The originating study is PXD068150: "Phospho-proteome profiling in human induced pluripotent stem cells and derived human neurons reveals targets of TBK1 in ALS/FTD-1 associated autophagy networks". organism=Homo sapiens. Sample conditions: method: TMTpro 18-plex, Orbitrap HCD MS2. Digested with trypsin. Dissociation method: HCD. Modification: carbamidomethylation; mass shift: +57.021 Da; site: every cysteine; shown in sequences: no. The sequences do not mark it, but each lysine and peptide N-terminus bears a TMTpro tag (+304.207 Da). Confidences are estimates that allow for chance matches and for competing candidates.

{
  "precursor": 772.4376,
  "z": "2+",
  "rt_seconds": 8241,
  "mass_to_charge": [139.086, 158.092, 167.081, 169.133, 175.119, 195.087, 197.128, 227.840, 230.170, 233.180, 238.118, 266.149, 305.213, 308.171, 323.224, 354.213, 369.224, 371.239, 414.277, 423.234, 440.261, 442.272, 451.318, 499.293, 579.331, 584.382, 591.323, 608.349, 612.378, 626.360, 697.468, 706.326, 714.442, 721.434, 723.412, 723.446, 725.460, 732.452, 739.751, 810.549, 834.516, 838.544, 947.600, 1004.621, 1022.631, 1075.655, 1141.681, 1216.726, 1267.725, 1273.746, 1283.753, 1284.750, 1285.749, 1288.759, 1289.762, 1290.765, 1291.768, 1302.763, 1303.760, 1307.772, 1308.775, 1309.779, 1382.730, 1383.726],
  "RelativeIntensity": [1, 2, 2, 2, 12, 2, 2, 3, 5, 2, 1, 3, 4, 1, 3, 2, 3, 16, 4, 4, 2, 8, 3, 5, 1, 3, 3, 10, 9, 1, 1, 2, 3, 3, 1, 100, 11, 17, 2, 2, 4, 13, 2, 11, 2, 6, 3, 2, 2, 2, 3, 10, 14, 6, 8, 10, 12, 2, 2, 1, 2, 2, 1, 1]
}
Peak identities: 175.119 (y1 +R), 371.239 (y3 +PV), 706.326 (y6 +PAS[Phospho]), 442.272 (b1 +H), 499.293 (b2 +G), 612.378 (b3 +L), 725.460 (b4 +L), 838.544 (b5 +L), 158.092 (y1-NH3), 354.213 (y3-NH3), 440.261 (y4-H3PO4), 608.349 (y6-H3PO4), 721.434 (y7-H3PO4), 834.516 (y8-H3PO4), 947.600 (y9-H3PO4), 1004.621 (y10-H3PO4), 1075.655 (b8-H3PO4), 414.277 (a1), 584.382 (a3), 697.468 (a4), 810.549 (a5), 723.446 (prec-H3PO4 2+), 169.133 (int. PV-CO), 197.128 (int. PV), 305.213 (whole tag)
Top hit: HGLLLPAS[Phospho]PVR
Posterior probability: 0.99
Monoisotopic mass: 1542.8608 Da
Error: -0.1 ppm
Intensity explained: 61%
From protein: PPP2R1A-PPP2R2A-interacting phosphatase regulator 1 (PABIR1, Q96E09)
Position in protein: 69-79
Protein's organism: Homo sapiens
Observed mass: 1542.861 Da